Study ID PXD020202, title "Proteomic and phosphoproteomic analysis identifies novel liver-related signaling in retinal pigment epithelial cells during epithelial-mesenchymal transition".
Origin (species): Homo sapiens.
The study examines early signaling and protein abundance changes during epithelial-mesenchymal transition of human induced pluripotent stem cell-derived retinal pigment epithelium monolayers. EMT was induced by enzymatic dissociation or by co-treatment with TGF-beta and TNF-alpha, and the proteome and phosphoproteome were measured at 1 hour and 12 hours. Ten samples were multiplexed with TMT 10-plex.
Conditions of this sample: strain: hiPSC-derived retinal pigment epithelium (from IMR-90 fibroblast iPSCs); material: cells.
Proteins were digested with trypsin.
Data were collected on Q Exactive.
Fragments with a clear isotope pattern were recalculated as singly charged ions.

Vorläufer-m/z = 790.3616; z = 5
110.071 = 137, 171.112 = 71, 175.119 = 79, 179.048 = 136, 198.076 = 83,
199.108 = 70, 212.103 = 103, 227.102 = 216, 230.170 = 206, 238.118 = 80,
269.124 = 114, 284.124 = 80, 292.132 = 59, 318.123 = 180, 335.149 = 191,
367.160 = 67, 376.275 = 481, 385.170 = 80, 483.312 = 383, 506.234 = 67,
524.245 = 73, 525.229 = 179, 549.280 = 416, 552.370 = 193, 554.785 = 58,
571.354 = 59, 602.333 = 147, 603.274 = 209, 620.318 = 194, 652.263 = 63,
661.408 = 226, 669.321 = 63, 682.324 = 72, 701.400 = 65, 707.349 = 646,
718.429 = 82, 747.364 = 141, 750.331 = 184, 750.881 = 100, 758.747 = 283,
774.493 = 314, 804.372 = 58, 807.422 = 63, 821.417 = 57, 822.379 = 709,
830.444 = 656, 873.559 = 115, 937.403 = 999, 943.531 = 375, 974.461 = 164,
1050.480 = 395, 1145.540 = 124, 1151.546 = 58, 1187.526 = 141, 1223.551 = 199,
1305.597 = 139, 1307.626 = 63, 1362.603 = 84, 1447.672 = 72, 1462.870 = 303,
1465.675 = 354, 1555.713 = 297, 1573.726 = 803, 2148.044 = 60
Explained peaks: 175.119: y1 +R; 335.149: y2 +C[Carbamidomethyl]; 549.280: y4 +TI; 620.318: y5 +A; 707.349: y6 +S; 822.379: y7 +D; 937.403: y8 +D; 1050.480: y9 +L; 1305.597: y12 +PGT; 1573.726: y16; 318.123: y2-NH3; 1555.713: y16-H2O; 483.312: b3-H3PO4; 747.364: b5-H3PO4; 1223.551: b11-H3PO4; 1465.675: b13-H3PO4; 171.112: internal-GL; 199.108: internal-PE-CO; 212.103: internal-PGG; 227.102: internal-PE; 269.124: internal-PGGG; 284.124: internal-PEG; 385.170: internal-PEGT; 230.170: whole tag
Best match: [TMT6plex]-LAS[Phospho]PS[Phospho]GSTSSGLEVVAPEGTSAPGGGPGTLDDSATIC[Carbamidomethyl]R
Match probability: 50%
Other possibilities: [TMT6plex]-LAS[Phospho]PSGS[Phospho]TSSGLEVVAPEGTSAPGGGPGTLDDSATIC[Carbamidomethyl]R (10%); [TMT6plex]-LAS[Phospho]PSGSTSS[Phospho]GLEVVAPEGTSAPGGGPGTLDDSATIC[Carbamidomethyl]R (10%); [TMT6plex]-LAS[Phospho]PSGSTS[Phospho]SGLEVVAPEGTSAPGGGPGTLDDSATIC[Carbamidomethyl]R (10%)